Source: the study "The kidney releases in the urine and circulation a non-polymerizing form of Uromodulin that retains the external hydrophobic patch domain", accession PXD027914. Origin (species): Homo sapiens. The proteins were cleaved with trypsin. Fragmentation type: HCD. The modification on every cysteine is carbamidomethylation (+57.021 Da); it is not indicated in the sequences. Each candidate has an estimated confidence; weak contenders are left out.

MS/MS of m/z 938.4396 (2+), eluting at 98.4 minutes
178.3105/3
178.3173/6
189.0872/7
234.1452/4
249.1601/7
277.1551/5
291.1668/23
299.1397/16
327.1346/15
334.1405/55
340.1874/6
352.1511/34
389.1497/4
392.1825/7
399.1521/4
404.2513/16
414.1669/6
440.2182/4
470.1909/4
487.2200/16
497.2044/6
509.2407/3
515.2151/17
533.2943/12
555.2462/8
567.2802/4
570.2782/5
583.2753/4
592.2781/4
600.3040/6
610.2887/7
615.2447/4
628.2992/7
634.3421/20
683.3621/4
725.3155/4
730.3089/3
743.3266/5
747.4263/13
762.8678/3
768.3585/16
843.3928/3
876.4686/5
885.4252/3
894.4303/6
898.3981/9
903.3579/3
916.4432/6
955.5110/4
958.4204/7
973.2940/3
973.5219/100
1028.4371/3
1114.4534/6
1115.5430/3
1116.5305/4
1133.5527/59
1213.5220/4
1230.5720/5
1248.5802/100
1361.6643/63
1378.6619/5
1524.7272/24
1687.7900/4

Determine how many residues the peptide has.
Number of residues: 16.

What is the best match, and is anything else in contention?
TSYYLDCPELTEIGSK (very strong, 99%)

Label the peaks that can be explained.
y2+ +SK (234.15), y3+ +G (291.17), y4+ +I (404.25), y5+ +E (533.29), y6+ +T (634.34), y7+ +L (747.43), y8+ +E (876.47), y9+ +P (973.52), y10+ +C (1133.55), y10++ (567.28), y11+ +D (1248.58), y12+ +L (1361.66), y13+ +Y (1524.73), y13++ (762.87), y14+ +Y (1687.79), b2+ +TS (189.09), b3+ +Y (352.15), b4+ +Y (515.22), b5+ +L (628.30), b6+ +D (743.33), b7+ +C (903.36), y9-H2O+ (955.51), y10-H2O+ (1115.54), y10-NH3+ (1116.53), y11-H2O+ (1230.57), b3-H2O+ (334.14), b4-H2O+ (497.20), b5-H2O+ (610.29), b6-H2O+ (725.32), a4+ (487.22), a5+ (600.30), int(YL-CO) (249.16), int(YL) (277.16), int(YY-CO) (299.14), int(YY) (327.13), int(PEL) (340.19), int(LDC) (389.15), int(YLD) (392.18), int(SYY) (414.17), int(YYL) (440.22), int(YYLD) (555.25), int(PELTE) (570.28), int(PELTEI) (683.36)